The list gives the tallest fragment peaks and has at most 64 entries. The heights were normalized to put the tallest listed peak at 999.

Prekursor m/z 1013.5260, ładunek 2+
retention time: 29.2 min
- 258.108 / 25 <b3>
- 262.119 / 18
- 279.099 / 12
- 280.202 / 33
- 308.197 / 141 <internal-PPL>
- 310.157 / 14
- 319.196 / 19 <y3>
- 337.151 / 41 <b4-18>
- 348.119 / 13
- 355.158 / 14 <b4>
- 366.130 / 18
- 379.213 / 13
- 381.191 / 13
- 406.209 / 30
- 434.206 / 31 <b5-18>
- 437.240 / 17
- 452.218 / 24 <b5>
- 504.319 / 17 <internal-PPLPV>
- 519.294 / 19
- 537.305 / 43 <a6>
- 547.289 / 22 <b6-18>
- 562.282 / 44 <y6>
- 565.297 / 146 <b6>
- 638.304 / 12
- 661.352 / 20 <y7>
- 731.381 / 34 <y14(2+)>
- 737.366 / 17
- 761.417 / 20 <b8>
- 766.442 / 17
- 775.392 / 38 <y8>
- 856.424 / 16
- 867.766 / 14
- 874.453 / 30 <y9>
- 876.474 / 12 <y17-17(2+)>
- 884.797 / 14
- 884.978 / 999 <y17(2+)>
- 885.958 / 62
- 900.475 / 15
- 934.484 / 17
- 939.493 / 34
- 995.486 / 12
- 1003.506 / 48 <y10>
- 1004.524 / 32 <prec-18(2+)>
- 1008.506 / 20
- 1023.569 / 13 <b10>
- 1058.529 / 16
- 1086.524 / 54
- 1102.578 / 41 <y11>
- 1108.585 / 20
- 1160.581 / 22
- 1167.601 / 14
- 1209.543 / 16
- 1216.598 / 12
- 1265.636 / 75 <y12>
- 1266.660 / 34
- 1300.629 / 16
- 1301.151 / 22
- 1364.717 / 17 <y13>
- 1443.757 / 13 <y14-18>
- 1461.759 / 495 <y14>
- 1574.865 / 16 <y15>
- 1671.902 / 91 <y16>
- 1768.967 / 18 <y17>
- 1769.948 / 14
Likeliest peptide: EGAPPLPVYVEVNVGGEATK
Estimated probability: 0.99
Elemental formula: C91H144N22O30 | Calculated mass: 2025.0419 Da | Mass error: -2.2 ppm | Explained intensity: 79% | Backbone bonds with an ion: 13 of 19 | Protein: Pyridoxal phosphate homeostasis protein (HNV28_17360, A0A7Y4MRY8) | Location: 116-135 | Measured neutral mass: 2025.037 Da | Order not fixed by the main ion series: E1-A3, G15-E17, A18-K20

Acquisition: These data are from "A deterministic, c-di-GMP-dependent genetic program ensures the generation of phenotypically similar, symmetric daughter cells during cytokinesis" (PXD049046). The sample was obtained from Myxococcus xanthus. Sample details: material: cells; treatment: biotin 100 µM and cephalexin 35 µg/ml; time: 4 h; medium: 1% CTT liquid medium; extract: streptavidin enrichment of biotinylated proteins, on-bead tryptic digest. The peptides result from digestion with trypsin. The instrument was Orbitrap Exploris 480, and the fragmentation method was HCD.